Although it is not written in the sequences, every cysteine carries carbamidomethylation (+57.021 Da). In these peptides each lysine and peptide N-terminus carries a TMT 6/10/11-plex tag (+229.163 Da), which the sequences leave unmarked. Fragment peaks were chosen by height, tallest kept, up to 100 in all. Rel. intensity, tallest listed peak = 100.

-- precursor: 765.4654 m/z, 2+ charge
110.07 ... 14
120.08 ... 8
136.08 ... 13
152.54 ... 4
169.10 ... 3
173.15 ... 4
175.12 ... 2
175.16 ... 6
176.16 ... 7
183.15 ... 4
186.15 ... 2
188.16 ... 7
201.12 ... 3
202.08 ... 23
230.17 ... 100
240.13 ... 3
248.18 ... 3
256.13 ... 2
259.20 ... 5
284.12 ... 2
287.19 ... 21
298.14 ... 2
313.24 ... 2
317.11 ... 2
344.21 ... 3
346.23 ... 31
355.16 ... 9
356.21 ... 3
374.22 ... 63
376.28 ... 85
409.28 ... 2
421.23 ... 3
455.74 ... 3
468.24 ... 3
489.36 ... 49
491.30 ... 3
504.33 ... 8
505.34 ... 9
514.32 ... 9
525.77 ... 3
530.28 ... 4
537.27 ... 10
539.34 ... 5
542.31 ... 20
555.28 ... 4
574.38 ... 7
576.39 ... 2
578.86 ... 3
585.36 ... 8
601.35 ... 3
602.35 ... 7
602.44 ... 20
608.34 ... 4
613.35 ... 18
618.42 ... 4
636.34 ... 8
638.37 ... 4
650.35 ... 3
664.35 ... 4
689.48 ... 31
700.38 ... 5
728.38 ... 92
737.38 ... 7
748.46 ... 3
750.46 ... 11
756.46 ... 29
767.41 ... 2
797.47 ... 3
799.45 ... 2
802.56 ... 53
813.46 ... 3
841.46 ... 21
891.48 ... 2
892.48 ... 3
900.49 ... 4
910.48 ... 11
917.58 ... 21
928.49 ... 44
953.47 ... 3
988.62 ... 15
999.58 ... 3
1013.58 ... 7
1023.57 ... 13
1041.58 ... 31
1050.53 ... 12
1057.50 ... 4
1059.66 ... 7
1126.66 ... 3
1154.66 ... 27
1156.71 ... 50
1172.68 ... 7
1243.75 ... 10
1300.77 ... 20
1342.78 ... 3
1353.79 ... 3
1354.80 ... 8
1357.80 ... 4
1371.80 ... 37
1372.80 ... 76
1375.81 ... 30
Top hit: GSPAADLSILK (99%)
Modifications: only the fixed ones
Calculated mass: 1528.9230 Da
Mass error: -4.4 ppm
Intensity explained: 68%
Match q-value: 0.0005
Protein: SCP domain-containing protein (EU348_15680, A0A411DQ95)
Position in protein: 24-34
Residues whose order the peaks leave open: none
Fragment assignments:
230.17 → intact tag
728.38 → b6
376.28 → y1
374.22 → b2
802.56 → y5
1156.71 → y9
489.36 → y2
928.49 → b8
1041.58 → b9
346.23 → a2
689.48 → y4
756.46 → parent-H2O²⁺
1154.66 → b10
917.58 → y6
287.19 → b1
841.46 → b7
602.44 → y3
542.31 → b4
613.35 → b5
988.62 → y7
1023.57 → b9-H2O
910.48 → b8-H2O
1243.75 → y10
514.32 → a4
355.16 → int. PAAD
585.36 → a5
1059.66 → y8
1013.58 → a9
259.20 → a1
700.38 → a6
900.49 → a8
555.28 → int. PAADLS
169.10 → int. PA
578.86 → y9²⁺
1126.66 → a10
813.46 → a7
240.13 → int. PAA
468.24 → int. PAADL
356.21 → b2-H2O
201.12 → int. LS
256.13 → int. SPA

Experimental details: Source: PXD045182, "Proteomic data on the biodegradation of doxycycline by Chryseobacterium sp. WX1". Organism(s): Chryseobacterium sp. P567. The sample: strain: WX1; material: cells; time: 24 h; medium: doxycycline degradation medium. The sample was digested using trypsin. The instrument in this experiment was Orbitrap Exploris 480; ions were fragmented by HCD.